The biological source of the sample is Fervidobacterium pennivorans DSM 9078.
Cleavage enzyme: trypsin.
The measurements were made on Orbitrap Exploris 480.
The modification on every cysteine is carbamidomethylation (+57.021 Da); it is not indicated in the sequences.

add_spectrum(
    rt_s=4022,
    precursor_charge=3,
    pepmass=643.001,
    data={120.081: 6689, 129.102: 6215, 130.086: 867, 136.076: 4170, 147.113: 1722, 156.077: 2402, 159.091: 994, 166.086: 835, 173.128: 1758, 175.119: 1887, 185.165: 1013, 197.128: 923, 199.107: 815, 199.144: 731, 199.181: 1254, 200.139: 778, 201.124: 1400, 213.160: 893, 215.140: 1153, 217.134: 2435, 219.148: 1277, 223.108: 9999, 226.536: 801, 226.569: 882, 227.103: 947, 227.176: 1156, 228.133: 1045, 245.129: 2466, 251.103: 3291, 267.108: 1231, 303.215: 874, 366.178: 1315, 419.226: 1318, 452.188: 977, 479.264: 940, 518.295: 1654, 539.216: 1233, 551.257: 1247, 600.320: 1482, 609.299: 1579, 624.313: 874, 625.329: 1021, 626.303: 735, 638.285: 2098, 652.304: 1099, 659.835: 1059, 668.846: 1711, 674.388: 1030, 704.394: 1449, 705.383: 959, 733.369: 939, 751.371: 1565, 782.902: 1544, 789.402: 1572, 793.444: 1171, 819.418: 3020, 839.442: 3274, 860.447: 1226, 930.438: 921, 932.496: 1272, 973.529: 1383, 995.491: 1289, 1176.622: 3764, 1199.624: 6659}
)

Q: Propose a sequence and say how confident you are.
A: LSGEQHVPFIDSVVNGTK 99%

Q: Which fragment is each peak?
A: 120.081 -> immonium F | 129.102 -> y1-H2O | 1176.622 -> y11 | 819.418 -> y8 | 173.128 -> a2 | 147.113 -> y1 | 518.295 -> y5 | 751.371 -> b7 | 704.394 -> y7 | 201.124 -> b2 | 419.226 -> y4 | 995.491 -> b9 | 932.496 -> y9 | 652.304 -> b6 | 452.188 -> GEQH internal | 733.369 -> b7-H2O | 624.313 -> a6 | 130.086 -> y1-NH3

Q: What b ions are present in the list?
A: b2, b6, b7 and b9.